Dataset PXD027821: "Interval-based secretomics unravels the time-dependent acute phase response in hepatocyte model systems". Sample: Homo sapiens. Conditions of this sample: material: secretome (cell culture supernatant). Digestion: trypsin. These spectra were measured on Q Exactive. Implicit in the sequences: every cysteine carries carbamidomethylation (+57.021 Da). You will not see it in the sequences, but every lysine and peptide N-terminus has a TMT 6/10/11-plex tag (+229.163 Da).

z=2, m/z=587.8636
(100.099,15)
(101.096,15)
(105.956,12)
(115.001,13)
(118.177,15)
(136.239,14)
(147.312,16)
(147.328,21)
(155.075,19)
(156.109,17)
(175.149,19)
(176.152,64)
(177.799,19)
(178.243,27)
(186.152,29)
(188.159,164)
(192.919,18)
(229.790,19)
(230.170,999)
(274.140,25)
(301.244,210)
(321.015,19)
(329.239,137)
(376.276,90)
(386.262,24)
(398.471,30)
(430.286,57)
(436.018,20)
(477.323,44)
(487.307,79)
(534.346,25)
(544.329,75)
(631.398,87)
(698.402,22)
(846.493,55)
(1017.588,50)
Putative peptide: VTGGPGTK
Probability: 99%
Monoisotopic mass: 1173.7123 Da; Bonds covered: 7 of 7; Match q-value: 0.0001; Source protein: Olfactomedin-like protein 3 (OLFML3, Q9NRN5); Precursor neutral mass: 1173.713 Da
Annotation:
cleaved tag 230.170
a1+ 301.244
b1+ 329.239
y1+ 376.276
y4+ 631.398
b3+ 487.307
b4+ 544.329
b2+ 430.286
y7+ 846.493
y2+ 477.323
y3+ 534.346
b6+ 698.402